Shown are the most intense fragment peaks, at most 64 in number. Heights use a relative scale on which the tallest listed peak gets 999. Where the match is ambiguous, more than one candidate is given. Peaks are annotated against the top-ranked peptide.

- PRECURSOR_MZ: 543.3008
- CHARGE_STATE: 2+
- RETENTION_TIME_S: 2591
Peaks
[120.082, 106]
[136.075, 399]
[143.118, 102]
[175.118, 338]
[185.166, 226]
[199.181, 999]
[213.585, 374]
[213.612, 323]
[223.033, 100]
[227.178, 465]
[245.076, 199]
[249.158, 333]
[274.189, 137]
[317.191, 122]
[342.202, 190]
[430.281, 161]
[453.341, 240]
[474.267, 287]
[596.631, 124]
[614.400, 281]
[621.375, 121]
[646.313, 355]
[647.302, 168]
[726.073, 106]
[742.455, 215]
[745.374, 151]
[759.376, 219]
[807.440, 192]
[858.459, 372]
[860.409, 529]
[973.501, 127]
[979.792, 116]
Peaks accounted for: 175.118 = y1, 317.191 = y3, 430.281 = y4, 614.400 = y6, 742.455 = y7, 245.076 = b2
Candidates:
1. EDVQALLAAR (firm, 99%)
Chemical formula: C46H80N14O16 | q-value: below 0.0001 | From protein: Phenolphthiocerol/phthiocerol polyketide synthase subunit A (ppsA, P9WQE7) | Protein's organism: Mycobacterium tuberculosis | Measured neutral mass: 1084.587 Da

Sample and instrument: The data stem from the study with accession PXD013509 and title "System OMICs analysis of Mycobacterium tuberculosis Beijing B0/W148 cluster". Taxon: Mycobacterium tuberculosis. The proteins were cleaved with trypsin. Data acquired on Q Exactive.